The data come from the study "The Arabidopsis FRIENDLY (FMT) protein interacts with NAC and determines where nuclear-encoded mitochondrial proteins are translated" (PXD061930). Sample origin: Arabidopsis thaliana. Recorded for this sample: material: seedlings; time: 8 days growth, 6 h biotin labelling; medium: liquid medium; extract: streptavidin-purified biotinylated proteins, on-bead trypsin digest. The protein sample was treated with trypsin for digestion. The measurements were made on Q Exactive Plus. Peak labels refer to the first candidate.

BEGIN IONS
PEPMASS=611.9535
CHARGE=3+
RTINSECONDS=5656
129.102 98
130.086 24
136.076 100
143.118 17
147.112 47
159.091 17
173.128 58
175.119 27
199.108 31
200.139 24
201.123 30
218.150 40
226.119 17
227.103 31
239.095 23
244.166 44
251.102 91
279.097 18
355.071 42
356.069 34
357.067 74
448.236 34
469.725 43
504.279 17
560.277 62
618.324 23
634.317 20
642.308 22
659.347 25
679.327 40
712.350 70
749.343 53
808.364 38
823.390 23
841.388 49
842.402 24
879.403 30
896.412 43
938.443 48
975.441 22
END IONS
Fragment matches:
136.076: imm Y
129.102: y1-H2O
251.102: a2
712.350: y6
749.343: b6
841.388: y7
938.443: y8
147.112: y1
469.725: y8++
896.412: b7
218.150: y2
448.236: y4
199.108: internal-PE-CO
227.103: internal-PE
201.123: y2-NH3
200.139: y2-H2O
130.086: y1-NH3
634.317: b5
279.097: b2
504.279: internal-KIDF
Leading candidate: DYNKIDFPETYTEAK
Probability: 99%
PTMs: none
Share of listed intensity explained: 58%
Cleavages seen: 9 of 14
Neutral mass: 1832.839 Da
Order not fixed by the main ion series: D1-Y2, N3-I5, T10-Y11, T12-E13